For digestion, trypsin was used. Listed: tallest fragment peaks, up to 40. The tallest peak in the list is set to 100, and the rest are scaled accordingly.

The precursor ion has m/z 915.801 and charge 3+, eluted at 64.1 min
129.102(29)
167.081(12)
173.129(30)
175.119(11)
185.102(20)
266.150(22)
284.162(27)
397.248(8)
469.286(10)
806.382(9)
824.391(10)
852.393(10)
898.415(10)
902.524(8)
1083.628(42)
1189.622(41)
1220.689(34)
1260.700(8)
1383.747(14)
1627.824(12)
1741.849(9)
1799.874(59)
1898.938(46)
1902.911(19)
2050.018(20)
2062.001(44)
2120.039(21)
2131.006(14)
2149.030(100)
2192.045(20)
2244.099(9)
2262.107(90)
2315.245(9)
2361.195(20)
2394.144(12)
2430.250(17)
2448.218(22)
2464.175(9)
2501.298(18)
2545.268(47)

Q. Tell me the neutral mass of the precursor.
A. 2744.381 Da, from (m/z − 1.00728) × 3.

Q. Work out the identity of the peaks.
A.
- y1, 175.12
- y10, 1083.63
- y11, 1220.69
- y12, 1383.75
- y14, 1627.82
- y16, 1799.87
- y17, 1898.94
- y18, 2062.00
- y19, 2149.03
- y20, 2262.11
- y21, 2361.20
- y22, 2448.22
- y23, 2545.27
- y19-H2O, 2131.01
- y20-H2O, 2244.10
- a2, 173.13
- int(PSV-H2O), 266.15
- int(PSV), 284.16
- int(IPSV), 397.25

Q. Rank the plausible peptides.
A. SIPSVLSYVGDDEYHGGQALQQLIR
Reliability: 98%

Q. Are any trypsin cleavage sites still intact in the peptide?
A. None were missed.